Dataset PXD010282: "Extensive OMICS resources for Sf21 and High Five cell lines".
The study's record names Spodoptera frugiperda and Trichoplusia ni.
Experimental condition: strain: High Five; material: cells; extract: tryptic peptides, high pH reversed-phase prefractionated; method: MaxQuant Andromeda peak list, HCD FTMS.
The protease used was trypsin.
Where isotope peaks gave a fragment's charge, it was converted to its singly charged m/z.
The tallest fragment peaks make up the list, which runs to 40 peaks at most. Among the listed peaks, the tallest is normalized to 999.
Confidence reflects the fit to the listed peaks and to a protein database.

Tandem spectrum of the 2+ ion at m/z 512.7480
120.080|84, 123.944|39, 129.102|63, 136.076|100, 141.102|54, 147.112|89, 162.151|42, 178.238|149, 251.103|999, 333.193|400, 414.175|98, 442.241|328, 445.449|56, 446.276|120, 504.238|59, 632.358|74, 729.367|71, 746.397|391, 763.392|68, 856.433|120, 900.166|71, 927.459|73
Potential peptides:
1) DYNWLWK (99%)
PTMs: none
Calculated monoisotopic mass: 1023.4814 Da
Bonds covered: 5 of 6
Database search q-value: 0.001
Measured neutral mass: 1023.481 Da
Fragment matches: {"a2": 251.103, "y2": 333.193, "y5": 746.397, "y3": 446.276, "imm. Y": 136.076, "y1": 147.112, "y4": 632.358, "y5-NH3": 729.367, "y1-H2O": 129.102, "parent-NH3++": 504.238}